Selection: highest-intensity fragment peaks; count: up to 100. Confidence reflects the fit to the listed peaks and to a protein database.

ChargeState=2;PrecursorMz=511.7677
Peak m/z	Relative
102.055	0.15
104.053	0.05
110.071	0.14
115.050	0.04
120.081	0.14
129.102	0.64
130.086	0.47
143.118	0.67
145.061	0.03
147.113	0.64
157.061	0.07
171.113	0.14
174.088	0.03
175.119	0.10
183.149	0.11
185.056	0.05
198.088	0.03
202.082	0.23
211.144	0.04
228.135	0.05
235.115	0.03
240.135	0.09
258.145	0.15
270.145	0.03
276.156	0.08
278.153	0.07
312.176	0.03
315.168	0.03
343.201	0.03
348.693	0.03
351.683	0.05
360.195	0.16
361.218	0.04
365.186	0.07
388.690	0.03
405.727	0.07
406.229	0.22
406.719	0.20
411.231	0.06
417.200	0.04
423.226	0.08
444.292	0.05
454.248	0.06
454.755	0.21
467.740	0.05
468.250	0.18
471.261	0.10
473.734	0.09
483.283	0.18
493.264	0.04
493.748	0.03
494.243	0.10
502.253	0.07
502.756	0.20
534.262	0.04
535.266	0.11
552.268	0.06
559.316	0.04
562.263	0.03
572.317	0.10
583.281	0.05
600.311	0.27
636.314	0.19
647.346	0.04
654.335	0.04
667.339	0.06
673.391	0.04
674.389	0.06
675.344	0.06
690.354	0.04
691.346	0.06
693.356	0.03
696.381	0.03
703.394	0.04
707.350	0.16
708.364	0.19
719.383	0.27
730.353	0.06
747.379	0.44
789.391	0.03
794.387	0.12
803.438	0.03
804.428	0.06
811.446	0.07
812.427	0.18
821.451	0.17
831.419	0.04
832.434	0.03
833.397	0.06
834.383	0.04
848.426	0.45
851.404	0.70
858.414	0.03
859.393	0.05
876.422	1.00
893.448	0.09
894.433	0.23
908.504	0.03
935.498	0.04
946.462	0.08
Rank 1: SNIREFEK
Assignment confidence: 0.99
Formula: C44H71N13O15
Theoretical neutral mass: 1021.5193 Da
Precursor error: +1.6 ppm
Share of listed intensity explained: 54%
Cleavages seen: 7 of 7
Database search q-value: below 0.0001
From protein: Exopolysaccharide biosynthesis polyprenyl glycosylphosphotransferase (Amuc_0968, B2UQR5)
Residues: 416-423
Taxon: Akkermansia muciniphila
Peaks accounted for: b7+ 876.422, y1-H2O+ 129.102, y1+ 147.113, y1-NH3+ 130.086, a7+ 848.426, b6+ 747.379, a6+ 719.383, b5+ 600.311, b2+ 202.082, prec-H2O++ 502.756, y5+ 708.364, y7++ 468.250, y6+ 821.451, imm. E 102.055, y2-H2O+ 258.145, imm. F 120.081, b4+ 471.261, a5+ 572.317, y3+ 423.226, y2+ 276.156, b6-H2O++ 365.186, b4-NH3+ 454.248, b6-NH3+ 730.353, y6-NH3+ 804.428, y5-NH3+ 691.346, y6++ 411.231, y4+ 552.268, b7-NH3+ 859.393, b5-NH3+ 583.281, b2-NH3+ 185.056, internal NI 228.135, y5-H2O+ 690.354, y7+ 935.498, y4-H2O+ 534.262, a2+ 174.088, y6-H2O+ 803.438, b3+ 315.168, internal REFE 562.263, b7-H2O+ 858.414

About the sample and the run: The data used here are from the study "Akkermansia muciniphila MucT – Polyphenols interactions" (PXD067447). The sample was obtained from Akkermansia muciniphila ATCC BAA-835. Conditions of this sample: strain: MucT (ATCC BAA-835); material: cells; medium: basal medium; treatment: vehicle control; time: 12 h. The protease used was trypsin. The spectra come from Orbitrap Exploris 480, and fragmentation was by HCD.